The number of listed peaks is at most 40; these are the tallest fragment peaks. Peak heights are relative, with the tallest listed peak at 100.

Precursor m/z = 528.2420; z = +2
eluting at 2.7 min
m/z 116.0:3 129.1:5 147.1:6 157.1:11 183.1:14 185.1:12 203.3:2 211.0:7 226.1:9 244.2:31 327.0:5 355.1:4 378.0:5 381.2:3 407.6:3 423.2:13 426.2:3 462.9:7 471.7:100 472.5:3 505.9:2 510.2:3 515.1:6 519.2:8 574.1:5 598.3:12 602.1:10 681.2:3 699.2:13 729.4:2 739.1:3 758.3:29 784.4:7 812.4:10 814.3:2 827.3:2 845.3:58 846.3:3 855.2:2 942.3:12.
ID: LPSC(+57.02)GC(+57.02)HPK (confidence 99%)
Elemental formula: C43H70N14O13S2; Theoretical neutral mass: 1054.4688 Da; Intensity explained: 76%; Cleavages seen: 8 of 8; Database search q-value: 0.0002; Precursor neutral mass: 1054.469 Da
Fragment annotation: 129.1 y1-H2O; 147.1 y1; 183.1 a2; 211.0 b2; 226.1 y2-H2O; 244.2 y2; 381.2 y3; 423.2 y7^2; 471.7 y8^2; 515.1 b5; 519.2 prec-H2O^2; 598.3 y5; 758.3 y6; 784.4 a7; 812.4 b7; 827.3 y7-H2O; 845.3 y7; 846.3 y7 isotope; 942.3 y8

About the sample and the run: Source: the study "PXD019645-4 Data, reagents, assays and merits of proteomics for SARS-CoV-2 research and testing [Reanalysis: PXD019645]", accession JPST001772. Cleavage enzyme: trypsin. Data acquired on Orbitrap Fusion Lumos. Fragment tolerance: 0.5 m/z.